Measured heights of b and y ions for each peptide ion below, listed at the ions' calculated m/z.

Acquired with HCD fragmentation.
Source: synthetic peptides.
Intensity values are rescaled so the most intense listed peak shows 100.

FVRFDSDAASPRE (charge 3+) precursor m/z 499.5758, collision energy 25
148.060 4 y1
201.111 6 y3²⁺
244.627 11 y4²⁺
247.144 5 b2
280.145 5 y5²⁺
304.162 2 y2
315.664 4 y6²⁺
333.174 5 b5²⁺
373.177 1 y7²⁺
376.690 3 b6²⁺
401.214 53 y3
403.245 3 b3
416.693 2 y8²⁺
434.203 41 b7²⁺
469.722 26 b8²⁺
488.246 100 y4
505.241 7 b9²⁺
548.757 4 b10²⁺
550.314 1 b4
559.283 84 y5
625.792 16 y11²⁺
630.321 24 y6
665.341 9 b5
675.326 6 y12²⁺
675.333 6 b12²⁺
745.348 5 y7
752.373 9 b6
832.380 1 y8
867.400 42 b7
938.437 26 b8
1009.474 6 b9

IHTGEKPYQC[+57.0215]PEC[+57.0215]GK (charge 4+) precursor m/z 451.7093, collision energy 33
147.113 21 y1
204.134 21 y2
251.150 84 b2
295.634 35 y5²⁺
333.682 3 b6²⁺
352.198 16 b3
364.165 78 y3
375.649 3 y6²⁺
382.208 3 b7²⁺
405.526 2 b10³⁺
409.219 3 b4
463.740 24 b8²⁺
493.208 25 y4
527.769 21 b9²⁺
538.262 17 b5
590.260 100 y5
607.785 7 b10²⁺
633.784 2 y10²⁺
666.357 5 b6
750.291 7 y6

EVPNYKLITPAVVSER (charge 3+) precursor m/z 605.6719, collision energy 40
175.119 47 y1
229.118 10 b2
304.162 5 y2
379.214 19 y7²⁺
391.194 31 y3
490.262 57 y4
589.330 58 y5
660.367 53 y6
688.401 1 y12²⁺
757.420 100 y7
844.456 3 b7
858.468 31 y8
971.552 31 y9
1084.636 30 y10
1212.731 8 y11
1375.794 3 y12

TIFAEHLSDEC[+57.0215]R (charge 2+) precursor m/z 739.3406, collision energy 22
175.119 3 y1
215.139 14 b2
335.150 18 y2
362.207 12 b3
433.245 9 b4
458.701 8 y7²⁺
464.192 21 y3
523.222 3 y8²⁺
558.741 14 y9²⁺
562.287 8 b5
579.219 6 y4
632.275 100 y10²⁺
666.251 35 y5
688.817 5 y11²⁺
699.346 16 b6
779.335 25 y6
812.430 23 b7
899.462 4 b8
916.394 31 y7
1014.489 14 b9
1045.437 14 y8
1116.474 12 y9
1143.532 10 b10
1263.542 16 y10
1303.562 2 b11

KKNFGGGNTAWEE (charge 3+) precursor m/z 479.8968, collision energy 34
129.102 53 b2²⁺
148.060 100 y1
186.124 1 b3²⁺
257.197 3 b2
277.103 6 y2
345.190 1 b7²⁺
371.240 2 b3
402.212 3 b8²⁺
452.735 7 b9²⁺
463.182 1 y3
488.254 12 b10²⁺
518.309 2 b4
575.330 1 b5
581.294 7 b11²⁺
632.352 2 b6
645.815 4 b12²⁺
689.373 2 b7
803.416 3 b8
904.464 2 b9
975.501 13 b10
1161.580 2 b11

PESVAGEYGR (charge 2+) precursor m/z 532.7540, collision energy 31
175.119 4 y1
227.103 57 b2
232.140 2 y2
314.135 32 b3
395.204 21 y3
413.203 10 b4
484.240 5 b5
524.246 15 y4
581.268 43 y5
652.305 69 y6
670.304 2 b7
751.373 22 y7
838.405 100 y8
967.448 33 y9

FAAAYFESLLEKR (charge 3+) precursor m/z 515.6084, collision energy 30
175.119 17 y1
219.113 62 b2
290.150 14 b3
303.214 18 y2
432.257 14 y3
437.753 5 y7²⁺
511.287 35 y8²⁺
545.341 17 y4
592.819 51 y9²⁺
628.338 34 y10²⁺
658.425 11 y5
663.856 100 y11²⁺
699.375 42 y12²⁺
745.457 36 y6
874.499 37 y7
1021.568 32 y8
1184.631 7 y9

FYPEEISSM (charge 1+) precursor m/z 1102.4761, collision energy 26
150.058 1 y1
237.090 1 y2
311.139 4 b2
324.122 2 y3
408.192 1 b3
437.206 1 y4
537.234 3 b4
566.249 4 y5
666.277 23 b5
695.292 1 y6
779.361 38 b6
792.344 100 y7
866.393 10 b7
953.425 5 b8
955.408 4 y8

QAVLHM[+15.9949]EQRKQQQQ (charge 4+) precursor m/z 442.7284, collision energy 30
147.076 100 y1
200.103 6 b2
275.135 8 y2
299.171 4 b3
403.194 3 y3
408.228 6 y6²⁺
452.886 52 y10³⁺
455.907 4 b11³⁺
472.257 30 y7²⁺
490.581 86 y11³⁺
498.593 37 b12³⁺
523.604 35 y12³⁺
536.778 12 y8²⁺
541.279 24 b13³⁺
547.283 27 y13³⁺
610.296 47 y9²⁺
678.826 42 y10²⁺
683.356 6 b11²⁺
735.368 17 y11²⁺
747.386 8 b12²⁺